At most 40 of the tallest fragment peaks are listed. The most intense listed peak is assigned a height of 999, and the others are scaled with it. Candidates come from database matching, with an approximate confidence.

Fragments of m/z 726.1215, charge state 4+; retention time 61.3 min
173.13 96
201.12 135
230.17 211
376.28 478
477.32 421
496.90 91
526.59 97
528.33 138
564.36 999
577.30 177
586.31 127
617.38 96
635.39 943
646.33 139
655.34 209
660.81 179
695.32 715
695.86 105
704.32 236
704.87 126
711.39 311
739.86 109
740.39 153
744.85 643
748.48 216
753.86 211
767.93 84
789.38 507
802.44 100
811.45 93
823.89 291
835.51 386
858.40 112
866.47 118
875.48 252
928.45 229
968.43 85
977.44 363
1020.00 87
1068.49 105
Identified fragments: y1 +K[+229.1629] 376.28 | y2 +T 477.32 | y3 +S 564.36 | y4 +A 635.39 | y5 +L 748.48 | y6 +S 835.51 | b3 +[+229.1629]-K[+229.1629]GS[+79.9663] 811.45 | b7^2 586.31 | b8^2 +C[+45.9877] 660.81 | b9^2 +S 704.32 | b10^2 +V 753.86 | b11^2 +A 789.38 | b15^2 977.44 | y4-18 617.38 | b7-18^2 577.30 | b9-98^2 655.34 | b9-18^2 695.32 | b10-98^2 704.87 | b10-18^2 744.85 | b11-98^2 740.39 | b12-18^2 823.89 | b15-98^2 928.45 | b15-18^2 968.43 | b17-18^2 1068.49 | internal IS-28 173.13 | internal IS 201.12 | whole tag 230.17
Hits:
- [+229.1629]-K[+229.1629]GS[+79.9663]SSSVC[+45.9877]SVASSSDISLASTK[+229.1629] - 50%
- [+229.1629]-K[+229.1629]GSSS[+79.9663]SVC[+45.9877]SVASSSDISLASTK[+229.1629] - 20%
- [+229.1629]-K[+229.1629]GSS[+79.9663]SSVC[+45.9877]SVASSSDISLASTK[+229.1629] - 15%
- [+229.1629]-K[+229.1629]GSSSS[+79.9663]VC[+45.9877]SVASSSDISLASTK[+229.1629] - 10%
Localization is not certain.
Protein: E3 ubiquitin-protein ligase HECTD1 (Hectd1, Q69ZR2)
Residues: 1387-1408
Taxon: Mus musculus

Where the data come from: Origin (species): Mus musculus. Proteins were proteolysed with trypsin. Instrument = Orbitrap Fusion Lumos.